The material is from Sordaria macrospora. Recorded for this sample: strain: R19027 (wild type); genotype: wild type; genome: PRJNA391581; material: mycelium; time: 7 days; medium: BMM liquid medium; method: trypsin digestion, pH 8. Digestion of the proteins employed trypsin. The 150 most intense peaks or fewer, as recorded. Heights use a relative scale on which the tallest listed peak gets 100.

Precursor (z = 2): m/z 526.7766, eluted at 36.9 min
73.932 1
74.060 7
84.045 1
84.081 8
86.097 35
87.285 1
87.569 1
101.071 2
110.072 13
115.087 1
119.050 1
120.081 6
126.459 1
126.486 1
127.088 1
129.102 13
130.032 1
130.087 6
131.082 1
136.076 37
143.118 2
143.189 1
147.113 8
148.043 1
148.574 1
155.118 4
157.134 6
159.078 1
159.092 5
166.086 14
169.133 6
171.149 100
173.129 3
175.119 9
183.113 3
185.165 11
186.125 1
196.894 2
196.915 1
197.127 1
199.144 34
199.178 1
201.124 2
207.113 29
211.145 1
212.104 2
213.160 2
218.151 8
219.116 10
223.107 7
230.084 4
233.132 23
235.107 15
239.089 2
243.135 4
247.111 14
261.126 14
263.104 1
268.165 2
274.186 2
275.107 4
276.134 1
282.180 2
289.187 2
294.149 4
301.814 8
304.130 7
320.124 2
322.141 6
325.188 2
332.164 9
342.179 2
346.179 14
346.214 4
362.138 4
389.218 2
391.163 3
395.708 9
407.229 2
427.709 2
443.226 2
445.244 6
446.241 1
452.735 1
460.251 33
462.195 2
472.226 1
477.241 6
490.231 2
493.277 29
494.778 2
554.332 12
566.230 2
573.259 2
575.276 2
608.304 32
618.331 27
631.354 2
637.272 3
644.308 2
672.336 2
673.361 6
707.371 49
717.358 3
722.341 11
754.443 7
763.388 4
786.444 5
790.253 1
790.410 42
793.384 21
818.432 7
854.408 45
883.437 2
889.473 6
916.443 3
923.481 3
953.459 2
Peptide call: VVM[Oxidation]VDFGAAK - 0.99
Elemental formula: C47H77N11O14S
Theoretical neutral mass: 1051.5372 Da
Protein: Uncharacterized protein (SMACR_05305, A0A8S8ZWL5)
Position in protein: 328-337
Measured neutral mass: 1051.539 Da
Order taken from the database: F6-G7
Fragment assignments: 84.081 = imm. K-NH3, 120.081 = imm. F, 129.102 = y1-H2O, 130.087 = y1-NH3, 147.113 = y1, 171.149 = a2, 199.144 = b2, 201.124 = y2-NH3, 218.151 = y2, 276.134 = int. FGA, 282.180 = b3-CH4SO, 289.187 = y3, 320.124 = int. DFG, 346.179 = b3, 362.138 = int. M[Oxidation]VD, 391.163 = int. DFGA, 395.708 = y8-CH4SO++, 427.709 = y8++, 445.244 = b4, 477.241 = y9++, 493.277 = y5, 494.778 = precursor-CH4SO++, 608.304 = y6, 707.371 = y7, 790.410 = y8-CH4SO, 854.408 = y8, 889.473 = y9-CH4SO
Likely interfering peptide: M[Oxidation]LAFDPTSR (2+), giving 175.119 = y1, 261.126 = b2, 332.164 = b3, 460.251 = y4, 575.276 = y5, 722.341 = y6, 793.384 = y7